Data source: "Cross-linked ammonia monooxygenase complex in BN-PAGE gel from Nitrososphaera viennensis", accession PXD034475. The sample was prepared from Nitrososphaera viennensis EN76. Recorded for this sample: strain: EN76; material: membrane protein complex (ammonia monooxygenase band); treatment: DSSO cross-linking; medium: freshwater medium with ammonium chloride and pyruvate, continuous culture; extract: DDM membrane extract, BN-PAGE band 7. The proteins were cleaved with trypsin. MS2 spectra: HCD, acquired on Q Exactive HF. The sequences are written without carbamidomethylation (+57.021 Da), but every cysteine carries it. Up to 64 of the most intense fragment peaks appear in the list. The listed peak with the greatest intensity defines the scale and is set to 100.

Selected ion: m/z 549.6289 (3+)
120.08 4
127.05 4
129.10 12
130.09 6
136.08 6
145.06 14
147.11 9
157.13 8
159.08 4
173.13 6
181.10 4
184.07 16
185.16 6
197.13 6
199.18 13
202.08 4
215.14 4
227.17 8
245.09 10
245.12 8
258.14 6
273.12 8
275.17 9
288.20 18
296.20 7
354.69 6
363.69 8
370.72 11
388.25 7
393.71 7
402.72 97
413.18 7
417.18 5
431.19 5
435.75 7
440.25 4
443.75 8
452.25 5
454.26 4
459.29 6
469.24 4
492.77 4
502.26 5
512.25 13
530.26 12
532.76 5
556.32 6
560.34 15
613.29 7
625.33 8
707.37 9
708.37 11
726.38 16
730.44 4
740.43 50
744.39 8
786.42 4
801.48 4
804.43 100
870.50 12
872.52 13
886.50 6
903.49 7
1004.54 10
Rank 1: GSGASAVLTVPM(+15.99)TALGAK
Probability correct: 99%
PTMs: oxidation on M12 | Monoisotopic mass: 1645.8709 Da | Error: -3.7 ppm | Backbone bonds with an ion: 14 of 17 | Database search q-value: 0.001 | Protein: Ammonia-monooxygenase subunit A (amoA, F4N9Y5) | Observed mass: 1645.865 Da | Peptide ends: one end was not made by the enzyme | Order not fixed by the main ion series: G1-S2, S5-A6, G16-A17
Fragment annotation:
127.05,b2-H2O
129.10,y1-H2O
130.09,y1-NH3
145.06,b2
147.11,y1
159.08,int AS
184.07,b3-H2O
197.13,int VP
202.08,b3
215.14,int LT
245.09,int PM(+15.99)
245.12,a4
258.14,y3-NH3
273.12,b4
275.17,y3
370.72,y8-CH4SO²⁺
388.25,y4
393.71,y8-H2O²⁺
402.72,y8²⁺
413.18,b6-H2O
417.18,int PM(+15.99)TA
431.19,b6
452.25,y9²⁺
459.29,y5
502.26,a7
512.25,b7-H2O
530.26,b7
560.34,y6
625.33,b8-H2O
707.37,y7
726.38,b9-H2O
740.43,y8-CH4SO
744.39,b9
786.42,y8-H2O
804.43,y8
903.49,y9
1004.54,y10